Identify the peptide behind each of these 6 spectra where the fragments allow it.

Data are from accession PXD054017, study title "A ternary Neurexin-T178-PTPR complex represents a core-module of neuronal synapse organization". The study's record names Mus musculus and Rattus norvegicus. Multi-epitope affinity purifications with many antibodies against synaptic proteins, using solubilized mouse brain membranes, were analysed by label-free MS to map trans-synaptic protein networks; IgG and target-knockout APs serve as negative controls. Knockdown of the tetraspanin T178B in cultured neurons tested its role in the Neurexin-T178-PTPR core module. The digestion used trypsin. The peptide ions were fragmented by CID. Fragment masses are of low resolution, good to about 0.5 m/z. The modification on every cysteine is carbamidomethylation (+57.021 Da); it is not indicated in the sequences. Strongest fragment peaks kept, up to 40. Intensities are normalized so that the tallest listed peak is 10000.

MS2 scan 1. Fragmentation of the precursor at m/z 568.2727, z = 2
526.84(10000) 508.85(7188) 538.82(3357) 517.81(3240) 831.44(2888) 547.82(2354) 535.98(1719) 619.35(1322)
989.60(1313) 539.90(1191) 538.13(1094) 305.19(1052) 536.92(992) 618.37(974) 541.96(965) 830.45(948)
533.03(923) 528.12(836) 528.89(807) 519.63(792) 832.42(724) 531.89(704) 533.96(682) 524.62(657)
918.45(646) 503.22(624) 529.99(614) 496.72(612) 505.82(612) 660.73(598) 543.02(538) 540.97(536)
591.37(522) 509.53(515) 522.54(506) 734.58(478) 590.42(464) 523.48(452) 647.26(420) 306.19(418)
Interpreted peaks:
mz,ion
305.19,y3
619.35,b5
831.44,b7
918.45,b8
989.60,b9
591.37,a5
Ranked matches:
- RFEN(deam)APDSAK	high, 85%
- none of these	very low, 15%

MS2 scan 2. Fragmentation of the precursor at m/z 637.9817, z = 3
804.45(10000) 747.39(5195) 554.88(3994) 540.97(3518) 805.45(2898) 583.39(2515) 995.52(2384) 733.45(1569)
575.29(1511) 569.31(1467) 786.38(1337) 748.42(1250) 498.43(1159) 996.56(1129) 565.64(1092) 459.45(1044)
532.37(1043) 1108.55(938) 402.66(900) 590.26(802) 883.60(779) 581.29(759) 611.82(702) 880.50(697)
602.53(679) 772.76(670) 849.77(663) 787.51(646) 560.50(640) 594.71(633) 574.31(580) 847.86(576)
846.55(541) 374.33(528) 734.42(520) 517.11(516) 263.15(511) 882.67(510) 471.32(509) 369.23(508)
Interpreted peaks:
mz,ion
575.29,y5
747.39,y7
804.45,y8
402.66,y8 2+
459.45,y9 2+
590.26,y11 2+
846.55,y15 2+
471.32,b4
733.45,b6
880.50,b7
995.52,b8
498.43,b8 2+
1108.55,b9
554.88,b9 2+
583.39,b10 2+
883.60,b16 2+
581.29,y11-H2O 2+
574.31,b10-H2O 2+
734.42,b6 isotope
748.42,y7 isotope
805.45,y8 isotope
996.56,b8 isotope
Ranked matches:
- GYIHYVFDLGN(deam)GPSLMK	high, 95%

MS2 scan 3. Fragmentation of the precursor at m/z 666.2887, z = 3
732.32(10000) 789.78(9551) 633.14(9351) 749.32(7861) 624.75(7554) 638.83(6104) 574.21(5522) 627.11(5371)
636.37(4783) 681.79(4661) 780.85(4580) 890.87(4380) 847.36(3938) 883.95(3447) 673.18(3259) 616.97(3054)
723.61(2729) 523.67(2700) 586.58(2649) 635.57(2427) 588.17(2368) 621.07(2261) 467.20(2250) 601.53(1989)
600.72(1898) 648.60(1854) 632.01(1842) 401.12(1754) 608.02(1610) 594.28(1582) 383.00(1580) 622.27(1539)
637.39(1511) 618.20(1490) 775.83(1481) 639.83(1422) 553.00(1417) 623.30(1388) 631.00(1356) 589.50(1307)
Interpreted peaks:
mz,ion
574.21,y10 2+
624.75,y11 2+
681.79,y12 2+
732.32,y13 2+
789.78,y14 2+
847.36,y15 2+
890.87,y16 2+
749.32,b7
401.12,b4-H2O
467.20,b9-H2O 2+ or y8 2+
523.67,y9 2+ or b10-H2O 2+
Ranked matches:
- ESSDS(fo)TNTTIEDEDAKAR	moderate, 75%
- ESSDST(fo)NTTIEDEDAKAR	very low, 10%
- none of these	very low, 15%

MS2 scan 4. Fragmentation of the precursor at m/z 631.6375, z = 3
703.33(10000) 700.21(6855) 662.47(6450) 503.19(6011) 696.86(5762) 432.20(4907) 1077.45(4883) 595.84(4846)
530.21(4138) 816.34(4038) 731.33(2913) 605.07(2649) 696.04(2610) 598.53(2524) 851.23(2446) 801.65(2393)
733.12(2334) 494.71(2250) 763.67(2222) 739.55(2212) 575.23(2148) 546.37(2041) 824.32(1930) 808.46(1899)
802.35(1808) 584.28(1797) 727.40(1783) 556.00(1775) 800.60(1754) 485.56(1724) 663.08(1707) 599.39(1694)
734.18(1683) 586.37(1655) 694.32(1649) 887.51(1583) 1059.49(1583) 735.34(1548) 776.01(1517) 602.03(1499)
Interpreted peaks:
mz,ion
432.20,y3
503.19,y4
703.33,y6
816.34,y7
887.51,y8
575.23,b5
1077.45,b10
595.84,b11 2+
696.04,b13 2+
731.33,b14 2+
824.32,b15 2+
530.21,b10-H2O 2+
494.71,y9 2+ or b9-H2O 2+
Ranked matches:
- AVCMLS(fo)NTTAIAEAWAR	low, 40%
- AVCMLSNT(fo)TAIAEAWAR	very low, 30%
- AVCMLSNTT(fo)AIAEAWAR	very low, 10%
- (fo)-AVCMLSNTTAIAEAWAR	very low, 5%

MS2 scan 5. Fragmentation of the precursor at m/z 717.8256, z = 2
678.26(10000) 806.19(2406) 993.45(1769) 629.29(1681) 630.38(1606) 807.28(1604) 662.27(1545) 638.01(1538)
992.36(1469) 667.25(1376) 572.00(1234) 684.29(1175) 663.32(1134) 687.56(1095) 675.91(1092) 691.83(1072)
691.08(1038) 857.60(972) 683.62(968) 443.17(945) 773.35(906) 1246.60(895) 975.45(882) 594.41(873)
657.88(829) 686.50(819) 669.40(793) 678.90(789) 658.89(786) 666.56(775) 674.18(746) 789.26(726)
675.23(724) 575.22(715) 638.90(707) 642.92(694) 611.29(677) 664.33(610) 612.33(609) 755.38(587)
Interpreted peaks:
mz,ion
575.22,y7
662.27,y8
806.19,y10
992.36,y12
674.18,y15 2+
629.29,b6
773.35,b8
975.45,b10
789.26,y10-NH3
611.29,b6-H2O
755.38,b8-H2O
443.17,b4 or y6-NH3
807.28,y10 isotope
Ranked matches:
- SLLEGEGSSS(fo)GGGGGR	very low, 35%
- none of these	moderate, 65%

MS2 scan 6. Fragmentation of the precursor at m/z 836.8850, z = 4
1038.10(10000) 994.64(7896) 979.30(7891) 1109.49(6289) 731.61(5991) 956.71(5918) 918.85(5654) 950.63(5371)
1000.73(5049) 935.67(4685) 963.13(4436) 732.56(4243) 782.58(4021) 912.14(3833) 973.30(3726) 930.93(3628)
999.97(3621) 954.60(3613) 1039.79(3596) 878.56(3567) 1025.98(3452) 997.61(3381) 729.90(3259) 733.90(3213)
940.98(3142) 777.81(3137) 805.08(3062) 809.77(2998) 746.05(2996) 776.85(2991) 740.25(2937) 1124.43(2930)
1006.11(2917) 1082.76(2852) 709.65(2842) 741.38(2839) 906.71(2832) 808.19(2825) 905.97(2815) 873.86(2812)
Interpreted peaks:
mz,ion
731.61,y7
878.56,y8
935.67,y9
776.85,y17 2+
746.05,y23 3+
1109.49,b9
1082.76,b20 2+
1124.43,b21-H2O 2+ or b21-NH3 2+
Ranked matches:
- ESESCDCLQGFQLTHSLGGGTGSGM(ox)GTLLISK with an M+1 precursor	low, 45%
- none of these	low, 55%